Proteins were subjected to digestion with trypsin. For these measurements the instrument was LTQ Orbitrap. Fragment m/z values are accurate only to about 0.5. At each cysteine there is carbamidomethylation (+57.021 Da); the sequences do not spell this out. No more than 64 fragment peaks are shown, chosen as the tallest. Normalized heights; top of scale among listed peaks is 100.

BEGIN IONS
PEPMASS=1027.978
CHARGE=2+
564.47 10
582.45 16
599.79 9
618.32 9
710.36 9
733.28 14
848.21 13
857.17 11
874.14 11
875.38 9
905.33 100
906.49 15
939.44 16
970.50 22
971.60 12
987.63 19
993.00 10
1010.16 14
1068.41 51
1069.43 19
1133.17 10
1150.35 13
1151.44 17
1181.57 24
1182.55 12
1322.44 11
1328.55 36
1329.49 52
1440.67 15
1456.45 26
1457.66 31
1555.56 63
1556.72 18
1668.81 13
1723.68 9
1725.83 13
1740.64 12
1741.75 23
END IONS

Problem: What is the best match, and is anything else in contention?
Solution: NASGGIVQFLYGDDGMDPAK, confident

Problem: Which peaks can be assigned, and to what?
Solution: 582.45 [b(7)-NH3 or y(11)-H2O^2], 618.32 [y(6)], 710.36 [b(8)-NH3], 733.28 [y(7)], 848.21 [y(8)], 905.33 [y(9)], 906.49 [y(9) iso1], 970.50 [b(10)-NH3], 971.60 [b(10)-NH3 iso1], 987.63 [b(10)], 1068.41 [y(10)], 1069.43 [y(10) iso1], 1150.35 [b(11)], 1181.57 [y(11)], 1182.55 [y(11) iso1], 1322.44 [b(13)], 1328.55 [y(12)], 1456.45 [y(13)], 1555.56 [y(14)], 1556.72 [y(14) iso1], 1668.81 [y(15)], 1723.68 [b(17)-NH3], 1725.83 [y(16)], 1740.64 [b(17)]

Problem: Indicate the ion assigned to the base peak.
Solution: m/z 905.33 is identified as y(9), representing the last 9 residues (GDDGMDPAK), charge 1+.

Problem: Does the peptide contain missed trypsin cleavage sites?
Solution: No site was missed.

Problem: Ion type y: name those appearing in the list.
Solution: y6, y7, y8, y9, y10, y11, y12, y13, y14, y15 and y16.

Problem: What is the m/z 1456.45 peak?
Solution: The ion observed at m/z 1456.45 is y(13). It represents the last 13 residues (QFLYGDDGMDPAK), charge 1+.